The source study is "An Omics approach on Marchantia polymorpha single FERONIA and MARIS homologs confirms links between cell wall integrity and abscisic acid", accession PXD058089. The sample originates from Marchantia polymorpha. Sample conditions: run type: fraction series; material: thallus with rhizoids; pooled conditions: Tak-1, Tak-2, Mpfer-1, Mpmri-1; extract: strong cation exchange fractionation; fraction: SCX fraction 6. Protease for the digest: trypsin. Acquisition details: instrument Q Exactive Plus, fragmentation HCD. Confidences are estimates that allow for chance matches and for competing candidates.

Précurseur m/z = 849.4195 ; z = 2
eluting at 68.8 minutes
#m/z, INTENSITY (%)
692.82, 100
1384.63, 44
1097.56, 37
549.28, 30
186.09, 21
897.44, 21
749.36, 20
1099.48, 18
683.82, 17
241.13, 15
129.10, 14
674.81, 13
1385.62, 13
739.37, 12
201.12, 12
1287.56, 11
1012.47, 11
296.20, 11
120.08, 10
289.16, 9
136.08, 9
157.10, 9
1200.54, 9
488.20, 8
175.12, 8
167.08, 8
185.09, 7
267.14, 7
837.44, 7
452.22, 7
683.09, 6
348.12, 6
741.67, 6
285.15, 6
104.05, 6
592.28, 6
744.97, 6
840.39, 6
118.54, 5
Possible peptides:
1. LSLPSTSDGTTSVYGGR (prob. 99%)
PTMs: none; Precursor mass error: -1.4 ppm; Matched intensity: 58%; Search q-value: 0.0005; Residues whose order the peaks leave open: L1-S2, T6-S7, G9-T10, T11-V13
Assignments: 175.12 -> y1, 289.16 -> y3, 452.22 -> y4, 739.37 -> y7, 897.44 -> y9, 1012.47 -> y10, 1200.54 -> y12, 1287.56 -> y13, 1384.63 -> y14, 692.82 -> y14++, 749.36 -> y15++, 201.12 -> b2, 683.82 -> y14-H2O++, 296.20 -> b3-H2O, 157.10 -> int PS-CO, 167.08 -> int PS-H2O, 185.09 -> int PS, 488.20 -> int PSTSD, 136.08 -> Imm-Y